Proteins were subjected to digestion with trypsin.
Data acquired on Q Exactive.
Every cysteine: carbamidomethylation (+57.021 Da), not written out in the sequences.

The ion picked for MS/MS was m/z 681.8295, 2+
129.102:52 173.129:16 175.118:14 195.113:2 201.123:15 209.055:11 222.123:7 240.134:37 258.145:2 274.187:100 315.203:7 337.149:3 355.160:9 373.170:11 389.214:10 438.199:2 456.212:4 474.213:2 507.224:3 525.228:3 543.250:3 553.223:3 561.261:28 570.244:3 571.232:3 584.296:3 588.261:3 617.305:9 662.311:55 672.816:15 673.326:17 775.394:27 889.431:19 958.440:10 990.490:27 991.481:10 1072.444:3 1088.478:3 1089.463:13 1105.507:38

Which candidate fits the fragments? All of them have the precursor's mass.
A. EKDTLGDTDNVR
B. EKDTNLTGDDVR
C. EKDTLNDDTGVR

B, EKDTNLTGDDVR. b and y ions matched: 10 for A, 15 for B and 11 for C.

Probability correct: 99%
Fragment assignments:
ion	m/z
y1	175.118
b2-18	240.134
b2	258.145
y2	274.187
b3-18	355.160
b3	373.170
y3	389.214
b4-18	456.212
b4	474.213
y5-18	543.250
y5	561.261
b5-18	570.244
b5-17	571.232
b5	588.261
y11^2+	617.305
y6	662.311
precursor-18^2+	672.816
y7	775.394
y8	889.431
y9	990.490
b10-17	1072.444
y10-17	1088.478
b10	1089.463
y10	1105.507